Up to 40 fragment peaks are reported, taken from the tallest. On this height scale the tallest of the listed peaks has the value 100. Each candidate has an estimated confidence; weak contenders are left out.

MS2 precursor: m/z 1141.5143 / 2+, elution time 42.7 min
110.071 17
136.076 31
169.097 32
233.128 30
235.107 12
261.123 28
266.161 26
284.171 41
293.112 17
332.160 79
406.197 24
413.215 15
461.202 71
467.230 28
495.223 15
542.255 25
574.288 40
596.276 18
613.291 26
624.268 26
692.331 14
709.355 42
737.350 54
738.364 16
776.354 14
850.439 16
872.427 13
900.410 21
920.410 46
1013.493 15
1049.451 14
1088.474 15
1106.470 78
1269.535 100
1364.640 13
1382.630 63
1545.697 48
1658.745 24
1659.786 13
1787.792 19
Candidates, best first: {"YPAYELYLYGEGSYAEEHK": "very strong"}
Mods: none | Formula: C107H144N22O34 | Calculated mass: 2281.0215 Da | Matched intensity: 90% | Observed mass: 2281.014 Da
Assigned peaks:
284.171	y2
413.215	y3
542.255	y4
613.291	y5
776.354	y6
920.410	y8
1049.451	y9
1106.470	y10
1269.535	y11
1382.630	y12
1545.697	y13
1787.792	y15
261.123	b2
332.160	b3
495.223	b4
624.268	b5
737.350	b6
900.410	b7
1013.493	b8
266.161	y2-H2O
1088.474	y10-H2O
233.128	a2
467.230	a4
709.355	a6
169.097	int PA
235.107	int AY
293.112	int YE
406.197	int YEL
461.202	int PAYE
574.288	int PAYEL
110.071	immonium H
136.076	immonium Y

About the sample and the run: Conditions of this sample: run type: standard. The technique used to fragment the peptides was HCD. Source: synthetic peptides.